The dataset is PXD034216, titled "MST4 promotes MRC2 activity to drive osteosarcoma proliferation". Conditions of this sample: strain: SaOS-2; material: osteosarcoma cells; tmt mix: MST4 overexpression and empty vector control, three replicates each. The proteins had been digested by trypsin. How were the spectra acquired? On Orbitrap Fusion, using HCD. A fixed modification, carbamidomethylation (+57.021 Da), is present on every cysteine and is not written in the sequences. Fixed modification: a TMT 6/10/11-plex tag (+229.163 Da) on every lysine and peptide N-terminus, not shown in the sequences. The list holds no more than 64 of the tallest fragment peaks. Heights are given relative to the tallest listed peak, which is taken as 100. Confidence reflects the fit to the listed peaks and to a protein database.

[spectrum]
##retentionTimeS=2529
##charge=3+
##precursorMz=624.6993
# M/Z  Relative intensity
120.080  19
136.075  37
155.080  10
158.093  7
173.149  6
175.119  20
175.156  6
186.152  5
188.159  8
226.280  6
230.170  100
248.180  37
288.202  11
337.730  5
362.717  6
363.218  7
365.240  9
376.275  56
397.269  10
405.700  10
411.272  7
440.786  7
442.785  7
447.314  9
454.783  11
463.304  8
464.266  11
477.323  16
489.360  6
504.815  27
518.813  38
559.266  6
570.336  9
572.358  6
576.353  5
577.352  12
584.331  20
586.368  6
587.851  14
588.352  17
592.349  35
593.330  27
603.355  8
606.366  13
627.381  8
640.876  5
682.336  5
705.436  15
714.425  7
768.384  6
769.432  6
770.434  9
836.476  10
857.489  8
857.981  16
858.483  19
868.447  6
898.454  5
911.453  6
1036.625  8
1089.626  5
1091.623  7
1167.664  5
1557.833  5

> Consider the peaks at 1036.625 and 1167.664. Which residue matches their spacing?
The spacing of 131.039 matches methionine (M), whose residue mass is 131.040.

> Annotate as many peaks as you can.
mz,ion
120.080,imm. F
230.170,tag ion
337.730,b2^2+
376.275,y1
411.272,b3^2+
454.783,b4^2+
518.813,b5^2+
584.331,b6^2+
592.349,y3
640.876,b7^2+
705.436,y4
836.476,y5
1036.625,b5
1167.664,b6

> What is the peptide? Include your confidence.
KSFSQMISEK
Assignment confidence: 0.99

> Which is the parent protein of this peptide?
Unconventional myosin-IXb (MYO9B, Q13459), residues 1042 to 1051.

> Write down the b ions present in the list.
b2, b3, b4, b5, b6 and b7.

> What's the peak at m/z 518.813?
The ion observed at m/z 518.813 is b5^2+. It represents the first 5 residues (KSFSQ), charge 2+.